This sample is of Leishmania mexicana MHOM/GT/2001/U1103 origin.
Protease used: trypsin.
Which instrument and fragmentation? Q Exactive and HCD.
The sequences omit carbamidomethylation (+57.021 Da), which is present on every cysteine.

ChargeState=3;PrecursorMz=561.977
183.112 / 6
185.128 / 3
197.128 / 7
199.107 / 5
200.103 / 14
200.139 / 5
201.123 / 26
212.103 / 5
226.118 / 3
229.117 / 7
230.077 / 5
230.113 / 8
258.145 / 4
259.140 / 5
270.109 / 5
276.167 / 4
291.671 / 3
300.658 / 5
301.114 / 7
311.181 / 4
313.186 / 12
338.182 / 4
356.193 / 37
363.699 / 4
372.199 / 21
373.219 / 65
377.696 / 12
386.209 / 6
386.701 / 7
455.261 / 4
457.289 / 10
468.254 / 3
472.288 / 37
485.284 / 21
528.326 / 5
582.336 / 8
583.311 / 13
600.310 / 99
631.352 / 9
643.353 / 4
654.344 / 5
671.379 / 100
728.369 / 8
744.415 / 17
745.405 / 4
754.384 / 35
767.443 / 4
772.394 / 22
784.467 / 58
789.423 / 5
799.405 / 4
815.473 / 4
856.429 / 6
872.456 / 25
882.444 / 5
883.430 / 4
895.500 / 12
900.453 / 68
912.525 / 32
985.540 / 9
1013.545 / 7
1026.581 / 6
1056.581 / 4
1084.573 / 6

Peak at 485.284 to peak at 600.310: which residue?
Measured gap 115.026 versus residue mass 115.027: a match to aspartate (D).

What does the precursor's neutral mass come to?
Using (m/z − 1.00728) × 3, the mass is 1682.909 Da.

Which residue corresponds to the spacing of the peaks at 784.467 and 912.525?
The step is 128.058; glutamine (Q) has residue mass 128.059 and matches it.

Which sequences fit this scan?
- RSQLDATQLAQVPTR: 99%

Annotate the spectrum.
671.38 (y6+), 600.31 (b5+), 900.45 (b8+), 373.22 (y3+), 784.47 (y7+), 472.29 (y4+), 356.19 (y3-NH3+), 754.38 (b7-H2O+), 912.53 (y8+), 201.12 (int(LD-CO)), 872.46 (a8+), 772.39 (b7+), 372.20 (b3+), 485.28 (b4+), 200.10 (int(AQ)), 377.70 (b7-H2O++), 313.19 (int(QLA)), 895.50 (y8-NH3+), 457.29 (a4+), 985.54 (a9+), 582.34 (y5-H2O+), 230.11 (int(TQ)), 1013.55 (b9+), 197.13 (int(VP)), 229.12 (int(LD)), 386.70 (b7++), 1084.57 (b10+), 259.14 (y2-NH3+), 199.11 (int(PT)), 882.44 (b8-H2O+), 212.10 (int(TQ-H2O)), 300.66 (b5++), 767.44 (y7-NH3+), 276.17 (y2+), 455.26 (y4-NH3+), 1056.58 (a10+), 883.43 (b8-NH3+), 468.25 (b4-NH3+), 291.67 (y5-H2O++), 185.13 (int(LA))

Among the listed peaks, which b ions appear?
b3, b4, b5, b7, b8, b9 and b10.

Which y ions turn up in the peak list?
y2, y3, y4, y6, y7 and y8.

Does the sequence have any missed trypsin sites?
It contains 1, located after R1.

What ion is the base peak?
m/z 671.379: y6+, the last 6 residues (AQVPTR), charge 1+.